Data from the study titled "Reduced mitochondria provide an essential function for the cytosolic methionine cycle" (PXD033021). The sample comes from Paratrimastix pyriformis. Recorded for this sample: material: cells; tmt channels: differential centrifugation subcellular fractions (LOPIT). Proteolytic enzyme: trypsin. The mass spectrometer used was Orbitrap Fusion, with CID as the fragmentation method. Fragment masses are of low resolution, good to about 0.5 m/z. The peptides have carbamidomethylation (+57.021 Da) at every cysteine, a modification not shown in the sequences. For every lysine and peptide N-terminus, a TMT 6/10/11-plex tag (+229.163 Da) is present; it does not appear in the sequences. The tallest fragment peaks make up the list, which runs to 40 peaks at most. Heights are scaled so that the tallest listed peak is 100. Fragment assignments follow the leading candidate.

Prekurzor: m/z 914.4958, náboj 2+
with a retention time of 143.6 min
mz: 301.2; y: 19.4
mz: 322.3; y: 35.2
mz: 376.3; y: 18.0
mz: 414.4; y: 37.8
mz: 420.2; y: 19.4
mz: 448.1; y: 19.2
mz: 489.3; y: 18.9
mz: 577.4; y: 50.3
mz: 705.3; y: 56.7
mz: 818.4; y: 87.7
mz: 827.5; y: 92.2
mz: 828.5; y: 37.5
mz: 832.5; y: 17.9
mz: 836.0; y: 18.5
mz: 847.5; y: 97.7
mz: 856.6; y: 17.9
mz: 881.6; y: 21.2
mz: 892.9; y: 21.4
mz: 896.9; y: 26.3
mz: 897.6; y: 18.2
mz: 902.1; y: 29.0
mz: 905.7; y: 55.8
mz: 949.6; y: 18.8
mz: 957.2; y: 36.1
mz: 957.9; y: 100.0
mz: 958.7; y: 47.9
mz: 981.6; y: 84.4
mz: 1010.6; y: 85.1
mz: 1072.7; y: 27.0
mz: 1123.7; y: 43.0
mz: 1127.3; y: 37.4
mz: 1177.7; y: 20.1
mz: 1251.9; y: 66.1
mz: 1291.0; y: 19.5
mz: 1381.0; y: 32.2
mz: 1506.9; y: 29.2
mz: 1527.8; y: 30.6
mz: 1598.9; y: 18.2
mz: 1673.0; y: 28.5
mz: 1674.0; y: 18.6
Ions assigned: 322.3 y2 +FR, 847.5 y7, 1010.6 y8 +Y, 1123.7 y9 +I, 1251.9 y10 +Q, 1381.0 y11 +E, 1527.8 y12 +F, 301.2 b1 +A, 577.4 b3 +FE, 705.3 b4 +Q, 818.4 b5 +I, 981.6 b6 +Y, 1177.7 b8 +PV, 1291.0 b9 +L, 1506.9 b11 +SE, 420.2 a2, 905.7 p-H2O^2
Match: AFEQIYPVLSEFR
Probability: 99%
Mods: only the fixed ones | Molecular formula: C84[13C]4H131N18[15N]O23 | Monoisotopic mass: 1826.9770 Da | Precursor neutral mass: 1826.977 Da | Residues the ladder does not order: P7-V8, S10-E11, F12-R13